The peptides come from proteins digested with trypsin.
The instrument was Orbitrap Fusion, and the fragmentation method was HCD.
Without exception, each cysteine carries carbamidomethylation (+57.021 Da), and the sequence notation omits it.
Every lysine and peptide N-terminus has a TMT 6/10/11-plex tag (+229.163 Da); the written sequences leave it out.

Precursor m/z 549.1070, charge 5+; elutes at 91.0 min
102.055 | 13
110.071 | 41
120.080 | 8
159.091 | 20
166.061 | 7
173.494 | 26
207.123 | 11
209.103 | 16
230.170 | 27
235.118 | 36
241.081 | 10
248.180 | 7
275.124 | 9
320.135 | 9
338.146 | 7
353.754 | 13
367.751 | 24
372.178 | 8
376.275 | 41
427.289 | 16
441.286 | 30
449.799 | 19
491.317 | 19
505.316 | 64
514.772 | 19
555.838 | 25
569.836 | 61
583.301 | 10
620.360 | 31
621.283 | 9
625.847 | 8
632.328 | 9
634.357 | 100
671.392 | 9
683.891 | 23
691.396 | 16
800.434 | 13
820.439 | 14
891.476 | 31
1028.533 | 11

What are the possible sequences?
KFFQEEVIPHHAEWEK
Match probability: 0.99
Runners-up: none

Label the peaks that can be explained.
y1 (376.275), y2 (505.316), y3 (691.396), y4 (820.439), y5 (891.476), y6 (1028.533), y6++ (514.772), y7++ (583.301), b2++ (367.751), b3++ (441.286), b5++ (569.836), b6++ (634.357), b7++ (683.891), b6-NH3++ (625.847), PH-CO internal (207.123), HA internal (209.103), PH internal (235.118), HH internal (275.124), HAE-H2O internal (320.135), HAE internal (338.146), PHH internal (372.178), imm. E (102.055), imm. H (110.071), imm. F (120.080), imm. W (159.091), tag ion (230.170)

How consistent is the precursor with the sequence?
From the calculated m/z, 549.1062, an error of +1.5 ppm follows.

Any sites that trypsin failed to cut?
1; cleavage was missed after K1.